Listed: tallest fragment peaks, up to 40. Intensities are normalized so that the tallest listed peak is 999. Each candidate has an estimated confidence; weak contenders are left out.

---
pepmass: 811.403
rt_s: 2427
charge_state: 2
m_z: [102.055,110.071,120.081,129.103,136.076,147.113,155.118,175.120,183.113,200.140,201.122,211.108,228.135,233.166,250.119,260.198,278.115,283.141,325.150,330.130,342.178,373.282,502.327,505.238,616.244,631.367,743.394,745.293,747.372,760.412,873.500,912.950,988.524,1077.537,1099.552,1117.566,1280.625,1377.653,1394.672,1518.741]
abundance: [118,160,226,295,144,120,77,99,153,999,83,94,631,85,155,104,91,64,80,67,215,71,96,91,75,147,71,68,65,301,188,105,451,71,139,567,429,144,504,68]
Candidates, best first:
1) NLNYEDIEEEILK (99%)
Modifications: none
Elemental formula: C71H112N16O27
Calculated mass: 1620.7883 Da
Backbone bonds with an ion: 11 of 12
Organism: Methanococcus maripaludis
Precursor neutral mass: 1620.791 Da
Order taken from the database: N1-L2
Fragment matches: a2 at 200.14 | b2 at 228.14 | y9 at 1117.57 | y11 at 1394.67 | y8 at 988.52 | y10 at 1280.63 | y6 at 760.41 | y1-18 at 129.10 | b3 at 342.18 | y7 at 873.50 | internal NY-28 at 250.12 | y5 at 631.37 | Y immonium at 136.08 | y11-17 at 1377.65 | y9-18 at 1099.55 | y1 at 147.11 | E immonium at 102.06 | y2 at 260.20 | y4 at 502.33 | b2-17 at 211.11 | internal NY at 278.12 | b4 at 505.24 | b3-17 at 325.15 | y3 at 373.28

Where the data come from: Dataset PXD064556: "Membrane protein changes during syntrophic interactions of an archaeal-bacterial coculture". Organisms in this study: Nitratidesulfovibrio vulgaris str. Hildenborough and Methanococcus maripaludis S2. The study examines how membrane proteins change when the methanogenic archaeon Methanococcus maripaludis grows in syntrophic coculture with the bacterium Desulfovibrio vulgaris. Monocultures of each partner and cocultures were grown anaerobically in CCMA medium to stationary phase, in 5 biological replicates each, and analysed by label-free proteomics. Conditions of this sample: treatment: monoculture; material: whole cells; medium: CCMA medium, anaerobic, 37 °C; time: stationary phase. The digesting enzyme was trypsin. How were the spectra acquired? On Orbitrap Exploris 480, using HCD.